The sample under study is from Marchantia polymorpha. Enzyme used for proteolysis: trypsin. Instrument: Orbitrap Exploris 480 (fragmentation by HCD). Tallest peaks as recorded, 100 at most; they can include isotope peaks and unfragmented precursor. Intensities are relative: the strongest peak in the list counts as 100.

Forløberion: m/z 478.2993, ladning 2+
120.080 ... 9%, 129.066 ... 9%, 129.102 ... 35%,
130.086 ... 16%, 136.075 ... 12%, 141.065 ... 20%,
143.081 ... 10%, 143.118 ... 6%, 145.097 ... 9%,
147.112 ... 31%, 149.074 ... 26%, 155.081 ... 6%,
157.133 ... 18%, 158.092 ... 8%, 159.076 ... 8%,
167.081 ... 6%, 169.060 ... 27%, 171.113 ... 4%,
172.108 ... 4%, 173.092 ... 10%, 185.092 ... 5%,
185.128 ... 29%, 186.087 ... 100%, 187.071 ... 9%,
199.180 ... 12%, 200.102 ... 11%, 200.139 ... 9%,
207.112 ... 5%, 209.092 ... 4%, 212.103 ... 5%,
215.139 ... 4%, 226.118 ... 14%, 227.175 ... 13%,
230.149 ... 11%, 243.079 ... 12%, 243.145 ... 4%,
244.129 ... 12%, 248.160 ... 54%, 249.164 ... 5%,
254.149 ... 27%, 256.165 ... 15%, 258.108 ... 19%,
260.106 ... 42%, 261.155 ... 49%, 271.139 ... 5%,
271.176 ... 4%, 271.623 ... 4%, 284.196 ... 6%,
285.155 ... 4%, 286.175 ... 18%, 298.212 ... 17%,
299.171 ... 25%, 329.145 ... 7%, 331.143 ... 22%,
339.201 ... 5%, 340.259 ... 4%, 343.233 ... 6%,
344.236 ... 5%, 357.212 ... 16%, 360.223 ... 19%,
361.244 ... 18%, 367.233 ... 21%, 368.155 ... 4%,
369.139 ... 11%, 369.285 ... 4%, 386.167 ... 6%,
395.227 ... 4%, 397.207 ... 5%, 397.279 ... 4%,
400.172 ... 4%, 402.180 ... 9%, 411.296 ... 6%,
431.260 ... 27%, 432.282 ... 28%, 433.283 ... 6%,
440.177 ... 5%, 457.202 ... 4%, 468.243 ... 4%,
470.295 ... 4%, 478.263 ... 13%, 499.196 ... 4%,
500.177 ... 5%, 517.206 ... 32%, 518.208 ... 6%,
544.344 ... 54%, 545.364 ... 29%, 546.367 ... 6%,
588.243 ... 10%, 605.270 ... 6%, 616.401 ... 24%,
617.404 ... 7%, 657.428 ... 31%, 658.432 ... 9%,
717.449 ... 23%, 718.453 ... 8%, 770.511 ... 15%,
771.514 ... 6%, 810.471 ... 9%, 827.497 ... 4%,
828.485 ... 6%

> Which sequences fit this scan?
#1 ANLLLAVNK, probability 0.99

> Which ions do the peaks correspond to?
| m/z | ion |
|---|---|
| 186.087 | b2 |
| 544.344 | y5 |
| 261.155 | y2 |
| 129.102 | y1-H2O |
| 657.428 | y6 |
| 147.112 | y1 |
| 431.260 | y4 |
| 169.060 | b2-NH3 |
| 299.171 | b3 |
| 360.223 | y3 |
| 298.212 | internal LLA |
| 130.086 | y1-NH3 |
| 770.511 | y7 |
| 244.129 | y2-NH3 |
| 658.432 | y6 isotope |
| 158.092 | a2 |
| 411.296 | internal LLLA |
| 771.514 | y7 isotope |
| 284.196 | internal LAV |
| 397.279 | internal LLAV |
| 340.259 | internal LLL |
| 395.227 | b4-NH3 |
| 243.145 | y2-H2O |
| 271.176 | a3 |
| 285.155 | internal AVN |
Probable second peptide in the scan: MQAADAQTALAITK [z=3] - y2 248.160, b2 260.106, b3 331.143, y3 361.244, b4 402.180, y4 432.282, b5 517.206, y5 545.364, b6 588.243, y6 616.401, y7 717.449